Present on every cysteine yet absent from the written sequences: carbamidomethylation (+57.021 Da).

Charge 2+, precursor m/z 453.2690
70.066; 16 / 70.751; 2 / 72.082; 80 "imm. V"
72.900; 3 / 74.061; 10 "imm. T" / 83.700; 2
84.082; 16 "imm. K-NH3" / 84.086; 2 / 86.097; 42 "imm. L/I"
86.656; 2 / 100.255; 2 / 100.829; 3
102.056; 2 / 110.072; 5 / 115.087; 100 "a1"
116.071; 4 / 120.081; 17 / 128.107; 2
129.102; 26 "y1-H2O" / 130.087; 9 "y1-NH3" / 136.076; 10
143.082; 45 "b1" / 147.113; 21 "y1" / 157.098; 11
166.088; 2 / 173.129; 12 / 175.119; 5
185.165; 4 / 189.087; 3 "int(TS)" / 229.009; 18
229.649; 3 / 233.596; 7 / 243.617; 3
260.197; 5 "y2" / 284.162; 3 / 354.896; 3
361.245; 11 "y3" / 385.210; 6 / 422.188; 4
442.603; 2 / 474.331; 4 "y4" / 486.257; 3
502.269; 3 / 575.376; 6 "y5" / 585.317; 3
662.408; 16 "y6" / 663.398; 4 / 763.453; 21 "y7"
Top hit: [Carbamyl]-VTSTLTIK
Probability: 99%
Mods: carbamylation on the N-terminus
Elemental formula: C39H72N10O14
Calculated monoisotopic mass: 904.5229 Da
Precursor mass error: +0.6 ppm
Neutral mass: 904.523 Da
Residues the ladder does not order: none

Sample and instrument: The sample is from Homo sapiens. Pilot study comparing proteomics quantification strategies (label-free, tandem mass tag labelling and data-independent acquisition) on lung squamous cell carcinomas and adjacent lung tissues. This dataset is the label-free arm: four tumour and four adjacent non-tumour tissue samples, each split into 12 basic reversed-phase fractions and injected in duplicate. The sample: material: lung tissue; clinical group: adjacent non-tumor lung; method: label-free LC-MS/MS, Q Exactive, basic reversed-phase fractionation; fraction: bRPLC fraction 04. The enzyme used for digestion was trypsin. The technique used to fragment the peptides was HCD.